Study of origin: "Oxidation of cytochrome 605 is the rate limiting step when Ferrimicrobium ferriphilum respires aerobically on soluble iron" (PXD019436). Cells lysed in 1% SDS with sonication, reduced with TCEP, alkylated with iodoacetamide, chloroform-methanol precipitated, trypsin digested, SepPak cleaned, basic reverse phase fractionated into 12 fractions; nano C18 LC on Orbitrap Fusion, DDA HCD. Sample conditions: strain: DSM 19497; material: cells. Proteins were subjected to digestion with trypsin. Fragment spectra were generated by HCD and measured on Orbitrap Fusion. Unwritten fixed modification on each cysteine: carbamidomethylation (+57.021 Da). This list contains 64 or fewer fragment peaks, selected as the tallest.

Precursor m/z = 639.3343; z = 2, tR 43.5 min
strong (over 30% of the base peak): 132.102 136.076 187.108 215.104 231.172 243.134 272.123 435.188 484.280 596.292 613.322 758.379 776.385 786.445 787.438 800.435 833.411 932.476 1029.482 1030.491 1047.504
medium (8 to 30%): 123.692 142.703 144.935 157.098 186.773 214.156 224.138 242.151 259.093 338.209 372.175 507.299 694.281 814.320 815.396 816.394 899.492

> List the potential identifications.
{"QLLEEYGVDVL": "high"}

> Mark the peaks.
y(1) (132.102); y(2) (231.172); b(2) (242.151); b(4) (484.280); b(5) (613.322); b(6) (776.385); b(7) (833.411); b(8) (932.476); b(9) (1047.504); b(2)-H2O (224.138); b(3)-NH3 (338.209); b(5)-NH3 (596.292); b(6)-H2O (758.379); b(7)-H2O (815.396); a(2) (214.156); int GV (157.098); int VD-CO (187.108); int VD (215.104); int LE (243.134); int EE (259.093); int GVD (272.123); int LEE (372.175); int YGVD (435.188); imm(Y) (136.076)

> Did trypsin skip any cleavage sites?
It has none.

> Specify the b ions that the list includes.
b2, b4, b5, b6, b7, b8 and b9.